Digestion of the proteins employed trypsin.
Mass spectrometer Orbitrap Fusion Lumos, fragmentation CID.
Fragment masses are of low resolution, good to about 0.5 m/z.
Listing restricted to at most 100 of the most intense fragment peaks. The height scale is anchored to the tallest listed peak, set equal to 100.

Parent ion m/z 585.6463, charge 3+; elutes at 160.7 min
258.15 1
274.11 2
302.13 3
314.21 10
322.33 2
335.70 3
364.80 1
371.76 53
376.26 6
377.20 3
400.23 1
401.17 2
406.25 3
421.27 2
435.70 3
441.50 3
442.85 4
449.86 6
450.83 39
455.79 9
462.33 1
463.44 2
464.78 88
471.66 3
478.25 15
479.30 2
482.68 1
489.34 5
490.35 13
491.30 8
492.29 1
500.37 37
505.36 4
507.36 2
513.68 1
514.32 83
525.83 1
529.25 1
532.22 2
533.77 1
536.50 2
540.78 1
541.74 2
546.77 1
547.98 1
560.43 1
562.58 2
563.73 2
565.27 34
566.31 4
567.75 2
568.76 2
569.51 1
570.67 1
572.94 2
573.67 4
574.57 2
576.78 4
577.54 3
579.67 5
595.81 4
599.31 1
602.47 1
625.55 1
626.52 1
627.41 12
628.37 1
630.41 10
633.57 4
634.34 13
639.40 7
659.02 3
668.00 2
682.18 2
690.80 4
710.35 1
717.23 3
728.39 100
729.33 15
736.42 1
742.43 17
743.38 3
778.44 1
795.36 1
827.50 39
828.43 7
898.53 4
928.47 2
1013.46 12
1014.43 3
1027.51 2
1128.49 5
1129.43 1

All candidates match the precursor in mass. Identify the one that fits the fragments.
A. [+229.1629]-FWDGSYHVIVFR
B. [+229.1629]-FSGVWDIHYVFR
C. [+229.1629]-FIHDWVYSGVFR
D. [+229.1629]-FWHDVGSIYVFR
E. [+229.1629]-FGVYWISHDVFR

C. How many b and y ions does each candidate match? 7 for A, 6 for B, 25 for C, 6 for D and 7 for E.

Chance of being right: 99%
What each peak is:
- 322.33: y(2)
- 478.25: y(4)
- 565.27: y(5)
- 728.39: y(6)
- 827.50: y(7)
- 1013.46: y(8)
- 1128.49: y(9)
- 633.57: y(10)++
- 490.35: b(2)
- 627.41: b(3)
- 314.21: b(3)++
- 742.43: b(4)
- 371.76: b(4)++
- 464.78: b(5)++
- 1027.51: b(6)
- 514.32: b(6)++
- 595.81: b(7)++
- 639.40: b(8)++
- 668.00: b(9)++
- 455.79: b(5)-H2O++
- 630.41: b(8)-H2O++
- 479.30: y(4) 13C
- 566.31: y(5) 13C
- 628.37: b(3) 13C
- 729.33: y(6) 13C
- 743.38: b(4) 13C
- 828.43: y(7) 13C
- 1014.43: y(8) 13C
- 1129.43: y(9) 13C